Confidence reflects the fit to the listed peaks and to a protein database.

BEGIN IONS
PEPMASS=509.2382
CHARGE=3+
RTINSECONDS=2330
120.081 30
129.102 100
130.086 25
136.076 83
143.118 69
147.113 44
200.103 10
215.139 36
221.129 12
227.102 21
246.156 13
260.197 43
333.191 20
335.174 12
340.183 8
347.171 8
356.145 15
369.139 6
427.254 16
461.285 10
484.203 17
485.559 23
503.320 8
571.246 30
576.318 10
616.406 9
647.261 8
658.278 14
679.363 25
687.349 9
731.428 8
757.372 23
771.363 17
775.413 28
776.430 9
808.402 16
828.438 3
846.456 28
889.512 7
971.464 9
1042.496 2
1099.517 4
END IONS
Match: APEEGAYESMKWK
Chance of being right: 0.99
Runners-up: none in contention
Modified residues: none
Explained intensity: 45%
Backbone bonds with an ion: 9 of 12
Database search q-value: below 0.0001
Protein match: Serine-protein kinase ATM (Atm, Q62388)
Species: Mus musculus
Neutral mass: 1524.693 Da
Identified fragments: [(147.11, "y1"), (333.19, "y2"), (461.29, "y3"), (679.36, "y5"), (340.18, "y5++"), (808.40, "y6"), (971.46, "y7"), (1042.50, "y8"), (1099.52, "y9"), (485.56, "y12+++"), (484.20, "b5"), (129.10, "y1-H2O"), (130.09, "y1-NH3"), (356.15, "PEE internal"), (136.08, "Y immonium")]

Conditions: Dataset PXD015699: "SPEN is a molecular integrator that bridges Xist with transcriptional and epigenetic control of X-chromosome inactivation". The sample derives from Mus musculus. Conditions of this sample: material: nuclear extract; extract: GFP-trap immunoprecipitate. Cleaved with trypsin. Fragmentation was carried out by HCD, with Q Exactive HF-X as the instrument.